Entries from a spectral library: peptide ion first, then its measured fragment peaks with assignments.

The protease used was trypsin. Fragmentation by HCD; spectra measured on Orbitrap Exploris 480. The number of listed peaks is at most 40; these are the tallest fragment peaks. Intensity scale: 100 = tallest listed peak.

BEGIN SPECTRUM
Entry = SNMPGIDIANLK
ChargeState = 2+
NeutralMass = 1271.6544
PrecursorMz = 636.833
	202.082 100 b(2)
	940.545 87 y(9)
	470.776 42 y(9)++
	883.521 29
	104.053 25 immonium M
	843.492 17 y(8)
	673.387 11 y(6)
	442.266 11
	536.294 9 y(10)++
	185.055 8 b(2)-NH3
	333.122 8 b(3)
	786.471 8 y(7)
	147.113 7 y(1)
	558.363 7 y(5)
	445.276 6 y(4)
	383.193 6 int(PGID)
	233.095 6
	129.102 5 y(1)-H2O
	1071.586 5 y(10)
	923.520 5 y(9)-NH3
	316.096 5 b(3)-NH3
	174.087 5 a(2)
	389.185 5
	155.081 5 int(PG)
	794.437 4
	1072.575 4
	104.507 4
	136.075 4
	715.433 4
	290.115 4
	984.574 4
	157.061 4
	838.429 4
	926.442 4
	240.099 4
	288.138 4
	492.790 3
	374.238 3 y(3)
	180.102 3
	717.848 3
END SPECTRUM
Match probability: 0.99

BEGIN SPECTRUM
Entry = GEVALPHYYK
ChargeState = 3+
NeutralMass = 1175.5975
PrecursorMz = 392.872
	159.076 100 a(2)
	707.350 100 y(5)
	141.066 76
	354.179 75 y(5)++
	120.081 59
	187.071 57 b(2)
	157.133 53 int(AL-CO)
	171.112 48 int(VA)
	129.102 44 y(1)-H2O
	573.336 35
	235.118 33 int(PH)
	147.113 33 y(1)
	102.055 30 immonium E
	143.118 27 int(VA-CO)
	473.239 27 y(3)
	136.075 24 immonium Y
	183.113 22
	185.164 21
	610.297 20 y(4)
	185.129 19 int(AL)
	124.039 18
	891.471 18 y(7)
	130.086 17 y(1)-NH3
	820.431 17 y(6)
	410.721 17 y(6)++
	233.164 16
	599.351 15
	175.118 15
	197.092 13
	305.652 13 y(4)++
	416.249 13
	110.071 12 immonium H
	398.181 12 int(PHY)
	670.383 11
	237.122 11 y(3)++
	201.123 11
	687.403 11
	671.281 10
	446.242 10 y(7)++
	561.242 9 int(PHYY)
END SPECTRUM
Match probability: 0.99

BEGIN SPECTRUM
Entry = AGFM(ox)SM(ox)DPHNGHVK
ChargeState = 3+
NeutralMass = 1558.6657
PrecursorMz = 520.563
	394.711 100 y(7)++
	120.081 89 immonium F
	299.062 72
	129.102 72 y(1)-H2O
	642.776 44 y(11)++
	569.261 41 y(10)++
	147.112 36 y(1)
	136.076 32
	788.413 32 y(7)
	416.034 30
	177.102 28
	610.777 28 y(11)-CH4SO++
	301.061 27
	488.264 22
	346.184 22 y(6)++
	276.134 19 b(3)
	167.056 19
	488.758 19
	806.422 18
	110.071 18 immonium H
	554.304 18 y(5)
	457.289 18
	149.045 17
	129.066 15 b(2)
	282.050 15
	511.761 13
	537.261 13 y(10)-CH4SO++
	478.220 13
	415.036 12
	214.087 12
	385.706 12
	240.097 12
	239.096 11
	744.820 11 y(13)++
	360.031 11
	477.880 10
	246.181 10 y(2)
	235.112 10
	281.051 10
	456.544 10
END SPECTRUM
Match probability: 0.99

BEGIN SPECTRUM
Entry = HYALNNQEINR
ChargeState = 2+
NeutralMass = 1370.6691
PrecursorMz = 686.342
	1071.552 100 y(9)
	110.071 78 immonium H
	301.129 62 b(2)
	273.134 48 a(2)
	1234.616 46 y(10)
	1000.515 27 y(8)
	887.430 23 y(7)
	677.831 20 prec-NH3++
	354.155 15 b(3)-H2O
	677.335 13 prec-H2O++
	372.166 13 b(3)
	540.265 10
	773.389 9 y(6)
	298.139 8
	411.223 8
	485.250 7 b(4)
	175.119 6 y(1)
	138.066 5
	1054.528 5 y(9)-NH3
	389.238 5
	129.102 5
	402.245 5 y(3)
	136.076 5 immonium Y
	669.319 4
	119.063 4
	659.346 4 y(5)
	668.360 4
	289.161 4 y(2)
	599.293 4 b(5)
	531.288 3 y(4)
	970.438 3 b(8)
	653.836 3
	1217.590 3 y(10)-NH3
	147.113 3
	870.405 3 y(7)-NH3
	235.107 3 int(YA)
	518.281 3
	228.111 3
	668.821 2
	617.814 2 y(10)++
END SPECTRUM
Match probability: 0.99

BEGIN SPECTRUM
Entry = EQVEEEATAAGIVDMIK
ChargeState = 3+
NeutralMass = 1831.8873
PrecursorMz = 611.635
	775.437 100 y(7)
	846.475 58 y(8)
	605.332 40 y(5)
	644.866 38
	701.409 32
	822.951 31
	240.098 28 b(2)-H2O
	200.139 27 int(QV-CO)
	644.365 26
	995.502 26
	120.081 24
	136.075 23
	147.113 22 y(1)
	449.692 22
	129.066 22 int(AG)
	917.519 22 y(9)
	981.443 22
	339.166 21 b(3)-H2O
	898.377 21 b(8)-H2O
	102.055 19 a(1)
	996.491 18
	129.102 16 y(1)-H2O
	639.291 16
	815.334 15 b(7)
	506.259 15 y(4)
	765.440 15
	744.300 14 b(6)
	173.092 14 int(AT)
	718.420 14 y(6)
	228.134 14 int(QV)
	498.742 13
	159.076 13
	700.906 13
	485.210 13
	187.071 13
	101.071 12 immonium Q
	233.164 12
	322.186 12
	145.097 12 int(AT-CO)
	261.159 12
END SPECTRUM
Match probability: 0.99